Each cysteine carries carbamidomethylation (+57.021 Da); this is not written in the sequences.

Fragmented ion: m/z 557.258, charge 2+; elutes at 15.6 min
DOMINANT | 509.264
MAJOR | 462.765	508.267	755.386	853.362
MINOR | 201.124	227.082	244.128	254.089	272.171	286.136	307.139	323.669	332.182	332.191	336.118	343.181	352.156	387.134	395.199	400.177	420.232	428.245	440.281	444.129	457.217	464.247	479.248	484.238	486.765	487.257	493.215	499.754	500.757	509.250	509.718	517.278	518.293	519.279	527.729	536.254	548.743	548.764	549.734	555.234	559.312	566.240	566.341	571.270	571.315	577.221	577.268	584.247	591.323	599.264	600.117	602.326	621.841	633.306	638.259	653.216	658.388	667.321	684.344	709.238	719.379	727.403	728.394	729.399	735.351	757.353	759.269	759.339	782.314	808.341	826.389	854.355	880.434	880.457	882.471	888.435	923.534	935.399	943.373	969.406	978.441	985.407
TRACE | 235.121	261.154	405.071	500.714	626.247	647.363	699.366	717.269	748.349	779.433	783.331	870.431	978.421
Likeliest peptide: KCS[+79.9663]VNLANK - confident
Chemical formula: C42H77N14O17PS
Precursor neutral mass: 1112.501 Da
Ion assignments: 244.13 is y2-NH3 | 261.15 is y2 | 286.14 is b5-H3PO4++ | 332.19 is y3 | 428.25 is y4-NH3 | 457.22 is b4-H3PO4 | 493.22 is y8++ | 508.27 is p-H3PO4++ | 548.74 is p-NH3++ | 559.31 is y5 | 571.27 is b5-H3PO4 | 658.39 is y6 | 684.34 is b6-H3PO4 | 727.40 is y7-H3PO4 | 755.39 is b7-H3PO4 | 782.31 is b6 | 808.34 is y7-NH3 | 853.36 is b7 | 985.41 is y8

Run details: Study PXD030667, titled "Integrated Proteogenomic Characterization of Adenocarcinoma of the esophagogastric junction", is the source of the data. Sample: Homo sapiens. Proteins were proteolysed with trypsin. Measurements were performed with autoflex as the instrument.